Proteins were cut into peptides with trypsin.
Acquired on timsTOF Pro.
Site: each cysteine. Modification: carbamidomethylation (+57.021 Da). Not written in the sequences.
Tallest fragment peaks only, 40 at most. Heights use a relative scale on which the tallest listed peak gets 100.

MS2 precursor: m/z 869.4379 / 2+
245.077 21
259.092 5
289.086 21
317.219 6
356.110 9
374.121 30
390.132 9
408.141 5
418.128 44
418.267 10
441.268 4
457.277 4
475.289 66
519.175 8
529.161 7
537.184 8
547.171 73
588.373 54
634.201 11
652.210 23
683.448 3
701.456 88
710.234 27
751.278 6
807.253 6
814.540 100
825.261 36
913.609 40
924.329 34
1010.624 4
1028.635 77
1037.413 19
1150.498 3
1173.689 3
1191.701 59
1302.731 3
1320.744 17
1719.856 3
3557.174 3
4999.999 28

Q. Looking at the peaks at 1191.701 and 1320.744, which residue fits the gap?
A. A residue mass of 129.043, that of glutamate (E), matches the observed gap of 129.043.

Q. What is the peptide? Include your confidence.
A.
  [Acetyl]-MDEEYDVILLGTGLK	99%

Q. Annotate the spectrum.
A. y8 814.54, y7 701.46, y10 1028.64, b4 547.17, y5 475.29, y11 1191.70, y6 588.37, b3 418.13, y9 913.61, b6 825.26, b7 924.33, int. DEE 374.12, b5 710.23, b2 289.09, int. DE 245.08, b8 1037.41, y12 1320.74, y4 418.27, int. DEE-H2O 356.11, a3 390.13, a4 519.18, int. DEEY 537.18, b4-H2O 529.16, b6-H2O 807.25, y3 317.22, int. EE 259.09, int. EYD 408.14, int. DVIL 441.27, y10-H2O 1010.62, y5-H2O 457.28, y7-H2O 683.45, y12-H2O 1302.73, b9 1150.50, y11-H2O 1173.69